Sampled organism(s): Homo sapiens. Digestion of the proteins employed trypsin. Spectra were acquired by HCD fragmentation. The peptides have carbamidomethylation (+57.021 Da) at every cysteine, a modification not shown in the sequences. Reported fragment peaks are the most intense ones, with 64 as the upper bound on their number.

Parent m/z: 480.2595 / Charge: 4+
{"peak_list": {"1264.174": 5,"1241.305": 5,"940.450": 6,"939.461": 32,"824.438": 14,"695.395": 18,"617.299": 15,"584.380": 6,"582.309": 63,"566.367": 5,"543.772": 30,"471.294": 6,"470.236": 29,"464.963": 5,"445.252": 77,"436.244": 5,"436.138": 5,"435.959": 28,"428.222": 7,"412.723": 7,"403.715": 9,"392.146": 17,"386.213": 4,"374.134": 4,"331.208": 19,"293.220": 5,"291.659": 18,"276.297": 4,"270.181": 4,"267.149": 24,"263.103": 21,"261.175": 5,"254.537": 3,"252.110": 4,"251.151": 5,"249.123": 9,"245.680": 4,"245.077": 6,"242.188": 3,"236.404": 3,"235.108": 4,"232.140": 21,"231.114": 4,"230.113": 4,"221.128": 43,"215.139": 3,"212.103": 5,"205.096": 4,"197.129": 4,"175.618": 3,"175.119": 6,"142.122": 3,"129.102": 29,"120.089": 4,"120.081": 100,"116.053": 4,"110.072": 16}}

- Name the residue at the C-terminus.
  That is arginine (R).

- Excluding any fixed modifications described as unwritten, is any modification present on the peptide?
  None.

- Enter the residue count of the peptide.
  Its length is 16 residues.

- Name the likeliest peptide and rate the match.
  LKQTLTFFDELHNVGR (confidence 0.99)

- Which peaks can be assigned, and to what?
  120.08 = immonium F | 445.25 = y4+ | 582.31 = y5+ | 221.13 = internal TF-CO | 939.46 = y8+ | 543.77 = y9++ | 470.24 = y8++ | 263.10 = internal FD | 232.14 = y2+ | 331.21 = y3+ | 291.66 = y5++ | 695.40 = y6+ | 392.15 = internal FDE | 110.07 = immonium H | 617.30 = y10++ | 824.44 = y7+ | 403.72 = y7-H2O++ | 249.12 = internal TF | 412.72 = y7++ | 428.22 = y4-NH3+ | 471.29 = b4+ | 584.38 = b5+ | 245.08 = internal DE | 175.12 = y1+ | 212.10 = internal QT-H2O | 566.37 = b5-H2O+ | 251.15 = internal LH | 197.13 = internal TL-H2O | 231.11 = internal TF-H2O | 235.11 = internal FD-CO | 374.13 = internal FDE-H2O | 230.11 = internal QT | 252.11 = internal HN | 242.19 = b2+ | 215.14 = internal TL

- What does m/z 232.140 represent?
  m/z 232.140, ion y2+, the last 2 residues (GR), charge 1+.

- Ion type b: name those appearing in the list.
  b2, b4 and b5.

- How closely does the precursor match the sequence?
  The mass error is -1.0 ppm, as the calculated m/z is 480.2600.